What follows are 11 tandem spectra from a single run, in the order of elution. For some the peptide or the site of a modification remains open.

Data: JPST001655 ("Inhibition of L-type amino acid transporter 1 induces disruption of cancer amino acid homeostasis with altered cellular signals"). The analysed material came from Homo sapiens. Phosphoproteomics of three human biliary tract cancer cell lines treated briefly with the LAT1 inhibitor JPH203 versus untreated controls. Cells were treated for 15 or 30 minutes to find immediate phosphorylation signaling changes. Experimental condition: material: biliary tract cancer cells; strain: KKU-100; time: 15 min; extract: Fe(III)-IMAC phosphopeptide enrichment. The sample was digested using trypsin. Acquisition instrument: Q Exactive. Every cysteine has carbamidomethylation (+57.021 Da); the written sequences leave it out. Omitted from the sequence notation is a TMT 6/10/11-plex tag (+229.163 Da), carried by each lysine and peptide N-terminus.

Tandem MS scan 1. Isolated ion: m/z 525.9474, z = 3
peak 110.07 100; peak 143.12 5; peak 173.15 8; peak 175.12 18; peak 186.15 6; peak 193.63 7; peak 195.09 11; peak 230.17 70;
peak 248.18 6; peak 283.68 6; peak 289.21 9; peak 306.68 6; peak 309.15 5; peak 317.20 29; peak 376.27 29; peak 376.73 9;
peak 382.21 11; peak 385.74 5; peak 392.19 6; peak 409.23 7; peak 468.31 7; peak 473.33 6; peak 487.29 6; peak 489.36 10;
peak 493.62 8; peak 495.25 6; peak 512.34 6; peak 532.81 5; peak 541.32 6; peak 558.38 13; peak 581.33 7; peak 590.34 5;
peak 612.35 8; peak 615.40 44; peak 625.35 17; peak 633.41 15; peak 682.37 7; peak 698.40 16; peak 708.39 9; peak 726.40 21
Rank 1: SPPGGTHGS[Phospho]LK
Probability correct: 0.99
PTMs: phosphorylation on S9
Molecular formula: C60[13C]8H113N16[15N]2O22P
Share of listed intensity explained: 71%
From protein: Adhesion G protein-coupled receptor L1 (ADGRL1, O94910)
Observed mass: 1574.820 Da
Assigned peaks:
mz,ion
376.27,y1
489.36,y2
317.20,b1
625.35,b5
726.40,b6
558.38,y3-H3PO4
615.40,y4-H3PO4
376.73,y5-H3PO4^2+
532.81,y9-H3PO4^2+
581.33,y10-H3PO4^2+
708.39,b6-H2O
495.25,b9-H3PO4^2+
289.21,a1
698.40,a6
195.09,internal-HG
309.15,internal-PPGG
110.07,imm H
230.17,intact tag

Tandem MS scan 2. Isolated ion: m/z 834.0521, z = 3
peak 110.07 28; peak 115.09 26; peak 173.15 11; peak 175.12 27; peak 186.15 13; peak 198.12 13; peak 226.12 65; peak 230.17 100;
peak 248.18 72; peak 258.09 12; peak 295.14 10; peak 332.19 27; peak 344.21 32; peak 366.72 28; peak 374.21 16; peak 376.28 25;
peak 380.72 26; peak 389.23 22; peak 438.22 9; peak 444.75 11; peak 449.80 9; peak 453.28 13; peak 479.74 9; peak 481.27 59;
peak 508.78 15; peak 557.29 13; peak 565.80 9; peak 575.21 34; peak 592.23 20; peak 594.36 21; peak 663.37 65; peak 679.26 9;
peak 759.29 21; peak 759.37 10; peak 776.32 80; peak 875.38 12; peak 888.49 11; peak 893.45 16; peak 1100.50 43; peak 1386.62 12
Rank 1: NHLS[Phospho]PQQGGATPQVPSPCCR
Probability correct: 0.99
PTMs: phosphorylation on S4
Molecular formula: C97[13C]4H164N32[15N]O35PS2
Share of listed intensity explained: 73%
From protein: Sentrin-specific protease 3 (SENP3, Q9H4L4)
Observed mass: 2499.134 Da
Assigned peaks:
mz,ion
175.12,y1
592.23,y4
679.26,y5
776.32,y6
875.38,y7
1100.50,y9
1386.62,y13
344.21,b1
481.27,b2
594.36,b3
575.21,y4-NH3
759.29,y6-NH3
663.37,b4-H3PO4
332.19,b4-H3PO4^2+
380.72,b5-H3PO4^2+
888.49,b6-H3PO4
444.75,b6-H3PO4^2+
508.78,b7-H3PO4^2+
565.80,b9-H3PO4^2+
453.28,a2
198.12,internal-PQ-CO
226.12,internal-PQ
258.09,internal-PC
110.07,imm H
230.17,intact tag

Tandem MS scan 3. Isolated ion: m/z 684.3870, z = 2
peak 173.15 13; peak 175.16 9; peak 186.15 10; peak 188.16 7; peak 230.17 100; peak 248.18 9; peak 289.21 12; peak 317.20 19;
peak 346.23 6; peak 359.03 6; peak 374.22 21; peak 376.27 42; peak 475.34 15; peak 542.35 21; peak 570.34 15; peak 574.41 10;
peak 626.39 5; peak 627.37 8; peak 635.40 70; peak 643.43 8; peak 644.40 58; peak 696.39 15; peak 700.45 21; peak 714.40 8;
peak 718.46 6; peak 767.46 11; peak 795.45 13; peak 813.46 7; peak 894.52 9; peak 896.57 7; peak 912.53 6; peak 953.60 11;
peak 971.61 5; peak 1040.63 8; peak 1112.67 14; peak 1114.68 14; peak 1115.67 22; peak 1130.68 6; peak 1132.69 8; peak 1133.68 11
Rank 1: SGPVGS[Phospho]VVK
Probability correct: 0.99
PTMs: phosphorylation on S6
Molecular formula: C52[13C]8H105N12[15N]2O19P
Share of listed intensity explained: 64%
From protein: Erbin (ERBIN, Q96RT1)
Observed mass: 1366.759 Da
Assigned peaks:
mz,ion
376.27,y1
475.34,y2
574.41,y3
317.20,b1
374.22,b2
570.34,b4
627.37,b5
643.43,y4-H3PO4
700.45,y5-H3PO4
896.57,y7-H3PO4
953.60,y8-H3PO4
696.39,b6-H3PO4
795.45,b7-H3PO4
894.52,b8-H3PO4
289.21,a1
346.23,a2
542.35,a4
635.40,p-H3PO4^2+
230.17,intact tag

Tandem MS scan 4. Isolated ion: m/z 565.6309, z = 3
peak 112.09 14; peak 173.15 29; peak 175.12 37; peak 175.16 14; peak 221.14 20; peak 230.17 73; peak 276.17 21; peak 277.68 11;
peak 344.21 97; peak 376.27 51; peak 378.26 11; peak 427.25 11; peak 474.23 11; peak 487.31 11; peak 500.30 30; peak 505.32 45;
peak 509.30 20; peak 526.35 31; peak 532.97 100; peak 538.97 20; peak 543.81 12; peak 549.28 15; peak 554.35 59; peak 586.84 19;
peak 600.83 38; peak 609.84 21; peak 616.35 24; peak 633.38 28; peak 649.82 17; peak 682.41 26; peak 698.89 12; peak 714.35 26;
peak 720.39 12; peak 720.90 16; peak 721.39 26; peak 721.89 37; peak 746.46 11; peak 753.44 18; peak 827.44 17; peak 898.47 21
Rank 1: GGPLQALTRES[Phospho]TR
Probability correct: 0.75
Not ruled out: GGPLQALT[Phospho]RESTR - 0.20; GGPLQALTREST[Phospho]R - 0.05
The peaks do not settle the modification site.
From protein: Lamina-associated polypeptide 2, isoforms beta/gamma (TMPO, P42167)
Observed mass: 1693.871 Da
Assigned peaks, assuming the first:
mz,ion
175.12,y1
276.17,y2
344.21,b2
554.35,b4
682.41,b5
753.44,b6
474.23,y4-H3PO4
526.35,a4
532.97,p-H3PO4^3+
112.09,imm R-NH3
230.17,intact tag

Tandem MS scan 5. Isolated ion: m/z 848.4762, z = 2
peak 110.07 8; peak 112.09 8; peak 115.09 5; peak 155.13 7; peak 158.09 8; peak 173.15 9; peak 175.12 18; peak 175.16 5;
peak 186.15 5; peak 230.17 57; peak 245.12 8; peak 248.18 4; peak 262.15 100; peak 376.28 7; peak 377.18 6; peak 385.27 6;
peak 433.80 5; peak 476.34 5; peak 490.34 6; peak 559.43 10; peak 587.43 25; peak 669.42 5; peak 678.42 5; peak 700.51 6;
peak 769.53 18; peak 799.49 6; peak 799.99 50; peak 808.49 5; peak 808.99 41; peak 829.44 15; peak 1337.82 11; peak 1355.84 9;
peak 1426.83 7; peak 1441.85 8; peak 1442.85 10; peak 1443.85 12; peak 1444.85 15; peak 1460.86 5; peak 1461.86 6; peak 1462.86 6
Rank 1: KLS[Phospho]PIIEDSR
Probability correct: 0.99
PTMs: phosphorylation on S3
Molecular formula: C66[13C]8H129N16[15N]2O24P
Share of listed intensity explained: 53%
From protein: Mitotic checkpoint serine/threonine-protein kinase BUB1 beta (BUB1B, O60566)
Observed mass: 1694.938 Da
Assigned peaks:
mz,ion
175.12,y1
262.15,y2
377.18,y3
829.44,y7
587.43,b1
700.51,b2
158.09,y1-NH3
245.12,y2-NH3
769.53,b3-H3PO4
490.34,b5-H3PO4^2+
559.43,a1
799.49,p-H3PO4^2+
112.09,imm R-NH3
230.17,intact tag

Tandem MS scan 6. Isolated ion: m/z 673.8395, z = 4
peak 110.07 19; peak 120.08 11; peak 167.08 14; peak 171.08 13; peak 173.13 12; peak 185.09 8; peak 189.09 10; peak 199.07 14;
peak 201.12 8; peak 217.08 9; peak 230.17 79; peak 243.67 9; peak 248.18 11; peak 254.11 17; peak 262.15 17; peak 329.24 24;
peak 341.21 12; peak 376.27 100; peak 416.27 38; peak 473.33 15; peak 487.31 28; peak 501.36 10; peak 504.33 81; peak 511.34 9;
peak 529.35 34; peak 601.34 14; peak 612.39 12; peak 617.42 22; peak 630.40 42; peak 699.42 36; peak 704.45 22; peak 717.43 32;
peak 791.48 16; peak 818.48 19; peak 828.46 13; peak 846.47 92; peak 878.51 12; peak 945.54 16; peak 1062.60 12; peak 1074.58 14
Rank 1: VSITSEVESTSNS[Phospho]PSSSSLQK
Probability correct: 0.65
Not ruled out: VSITSEVESTS[Phospho]NSPSSSSLQK - 0.15; VSITSEVEST[Phospho]SNSPSSSSLQK - 0.10; VSITSEVES[Phospho]TSNSPSSSSLQK - 0.10
The peaks do not settle the modification site.
From protein: Copper-transporting ATPase 1 (ATP7A, Q04656)
Observed mass: 2691.329 Da
Assigned peaks, assuming the first:
mz,ion
376.27,y1
504.33,y2
617.42,y3
704.45,y4
791.48,y5
878.51,y6
1062.60,y8
329.24,b1
416.27,b2
529.35,b3
630.40,b4
717.43,b5
846.47,b6
945.54,b7
1074.58,b8
487.31,y2-NH3
511.34,b3-H2O
612.39,b4-H2O
699.42,b5-H2O
828.46,b6-H2O
501.36,a3
818.48,a6
167.08,internal-PS-H2O
171.08,internal-TS-H2O
173.13,internal-SI-CO
185.09,internal-PS
189.09,internal-TS
199.07,internal-SE-H2O
201.12,internal-SI
217.08,internal-SE
230.17,intact tag

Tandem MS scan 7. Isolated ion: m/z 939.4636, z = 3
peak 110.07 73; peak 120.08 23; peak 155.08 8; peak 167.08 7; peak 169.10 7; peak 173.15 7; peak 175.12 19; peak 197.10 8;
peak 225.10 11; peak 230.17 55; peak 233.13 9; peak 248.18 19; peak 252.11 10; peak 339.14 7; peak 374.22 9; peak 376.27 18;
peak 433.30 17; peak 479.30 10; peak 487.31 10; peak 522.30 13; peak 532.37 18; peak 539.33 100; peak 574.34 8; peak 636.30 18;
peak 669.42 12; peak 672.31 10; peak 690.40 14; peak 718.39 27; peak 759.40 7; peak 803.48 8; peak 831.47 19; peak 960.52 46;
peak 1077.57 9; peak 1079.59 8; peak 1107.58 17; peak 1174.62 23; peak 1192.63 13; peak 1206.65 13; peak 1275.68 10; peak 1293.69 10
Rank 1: GSISSGLEFVSHNPPSEAAT[Phospho]PPVAR
Probability correct: 0.75
Not ruled out: GSISSGLEFVSHNPPS[Phospho]EAATPPVAR - 0.25
The peaks do not settle the modification site.
From protein: Ataxin-2 (ATXN2, Q99700)
Observed mass: 2815.369 Da
Assigned peaks, assuming the first:
mz,ion
175.12,y1
539.33,y5
374.22,b2
487.31,b3
574.34,b4
718.39,b6
831.47,b7
960.52,b8
1107.58,b9
1206.65,b10
1293.69,b11
522.30,y5-NH3
1077.57,y11-H3PO4
1174.62,y12-H3PO4
1275.68,b11-H2O
803.48,a7
1079.59,a9
197.10,internal-SH-CO
225.10,internal-SH
252.11,internal-HN
339.14,internal-SHN
110.07,imm H
120.08,imm F
230.17,intact tag

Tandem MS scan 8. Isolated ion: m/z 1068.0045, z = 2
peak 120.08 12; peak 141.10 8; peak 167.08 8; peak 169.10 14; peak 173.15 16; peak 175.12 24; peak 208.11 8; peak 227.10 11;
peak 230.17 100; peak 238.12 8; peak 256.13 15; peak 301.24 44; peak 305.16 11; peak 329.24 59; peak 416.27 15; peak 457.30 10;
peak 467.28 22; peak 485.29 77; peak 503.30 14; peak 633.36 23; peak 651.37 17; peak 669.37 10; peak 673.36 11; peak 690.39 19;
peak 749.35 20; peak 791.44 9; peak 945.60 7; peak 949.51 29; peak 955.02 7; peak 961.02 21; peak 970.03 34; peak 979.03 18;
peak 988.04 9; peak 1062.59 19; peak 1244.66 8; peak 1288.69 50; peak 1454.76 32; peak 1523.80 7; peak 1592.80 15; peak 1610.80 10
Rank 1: VSS[Phospho]PS[Phospho]PELGTTPASIFR
Probability correct: 0.99
PTMs: phosphorylation on S3 and phosphorylation on S5
Molecular formula: C85[13C]4H146N21[15N]O34P2
Share of listed intensity explained: 69%
From protein: GAS2-like protein 1 (GAS2L1, Q99501)
Observed mass: 2133.994 Da
Assigned peaks:
mz,ion
175.12,y1
690.39,y6
791.44,y7
949.51,y9
1062.59,y10
1288.69,y12
329.24,b1
416.27,b2
305.16,y2-NH3
673.36,y6-NH3
1454.76,y14-H3PO4
485.29,b3-H3PO4
749.35,b5-H3PO4
301.24,a1
141.10,internal-PA-CO
169.10,internal-PA
227.10,internal-PE
238.12,internal-PAS-H2O
256.13,internal-PAS
120.08,imm F
230.17,intact tag

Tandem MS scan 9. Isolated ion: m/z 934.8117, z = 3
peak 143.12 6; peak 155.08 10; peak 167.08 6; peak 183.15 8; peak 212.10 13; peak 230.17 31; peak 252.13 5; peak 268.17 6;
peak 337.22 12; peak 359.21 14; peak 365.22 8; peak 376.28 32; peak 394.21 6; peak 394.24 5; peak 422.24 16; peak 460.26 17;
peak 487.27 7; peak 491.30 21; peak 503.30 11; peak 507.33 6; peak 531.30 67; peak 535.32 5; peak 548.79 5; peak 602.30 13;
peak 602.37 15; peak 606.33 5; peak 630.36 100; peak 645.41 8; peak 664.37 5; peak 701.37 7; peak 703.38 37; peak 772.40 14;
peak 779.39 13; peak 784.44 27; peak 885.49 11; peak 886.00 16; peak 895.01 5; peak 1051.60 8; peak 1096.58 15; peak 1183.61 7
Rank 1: ETAVPGPLGIEDISPNLS[Phospho]PDDK
Probability correct: 0.99
PTMs: phosphorylation on S18
Molecular formula: C114[13C]8H199N26[15N]2O44P
Share of listed intensity explained: 80%
From protein: TP53-binding protein 1 (TP53BP1, Q12888)
Observed mass: 2801.413 Da
Assigned peaks:
mz,ion
376.28,y1
491.30,y2
606.33,y3
703.38,y4
359.21,b1
460.26,b2
531.30,b3
630.36,b4
784.44,b6
1051.60,b9
772.40,y5-H3PO4
885.49,y6-H3PO4
1096.58,y8-H3PO4
548.79,y8-H3PO4^2+
1183.61,y9-H3PO4
503.30,a3
602.37,a4
155.08,internal-PG
212.10,internal-PN
252.13,internal-PGP
268.17,internal-AVP
365.22,internal-PGPL
422.24,internal-PGPLG
535.32,internal-PGPLGI
230.17,intact tag

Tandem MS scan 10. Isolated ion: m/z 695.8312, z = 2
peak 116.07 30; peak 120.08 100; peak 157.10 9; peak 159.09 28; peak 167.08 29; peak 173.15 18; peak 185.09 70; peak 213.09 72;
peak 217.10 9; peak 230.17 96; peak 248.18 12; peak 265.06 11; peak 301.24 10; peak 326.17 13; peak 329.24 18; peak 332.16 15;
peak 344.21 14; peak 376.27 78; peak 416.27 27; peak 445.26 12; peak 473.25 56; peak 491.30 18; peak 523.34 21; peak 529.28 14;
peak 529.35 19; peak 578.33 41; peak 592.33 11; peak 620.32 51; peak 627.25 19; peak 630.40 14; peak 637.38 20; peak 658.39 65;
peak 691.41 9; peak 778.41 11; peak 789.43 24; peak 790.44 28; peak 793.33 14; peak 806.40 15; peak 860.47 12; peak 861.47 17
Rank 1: VSLEMATFS[Phospho]P
Probability correct: 0.98
PTMs: phosphorylation on S9
Molecular formula: C56[13C]4H97N11[15N]O21PS
Share of listed intensity explained: 44%
From protein: Zinc finger SWIM domain-containing protein 8 (ZSWIM8, A7E2V4)
Observed mass: 1389.648 Da
Assigned peaks:
mz,ion
116.07,y1
329.24,b1
416.27,b2
529.35,b3
658.39,b4
789.43,b5
860.47,b6
185.09,y2-H3PO4
265.06,y2-H2O
332.16,y3-H3PO4
301.24,a1
630.40,a4
120.08,imm F
230.17,intact tag

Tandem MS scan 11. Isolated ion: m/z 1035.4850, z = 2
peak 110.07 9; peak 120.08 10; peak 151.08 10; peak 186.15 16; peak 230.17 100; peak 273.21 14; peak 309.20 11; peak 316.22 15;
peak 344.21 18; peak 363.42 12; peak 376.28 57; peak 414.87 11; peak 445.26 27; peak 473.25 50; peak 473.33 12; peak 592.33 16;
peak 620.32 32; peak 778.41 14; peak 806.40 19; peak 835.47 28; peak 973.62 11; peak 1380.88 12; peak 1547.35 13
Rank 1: NEFWFS[Phospho]DGSLSDK
Probability correct: 0.95
PTMs: phosphorylation on S6
Molecular formula: C85[13C]8H135N18[15N]2O31P
Share of listed intensity explained: 75%
From protein: Signal-induced proliferation-associated 1-like protein 2 (SIPA1L2, Q9P2F8)
Observed mass: 2068.955 Da
Assigned peaks:
mz,ion
376.28,y1
835.47,y6
344.21,b1
473.25,b2
620.32,b3
806.40,b4
316.22,a1
445.26,a2
592.33,a3
778.41,a4
120.08,imm F
230.17,intact tag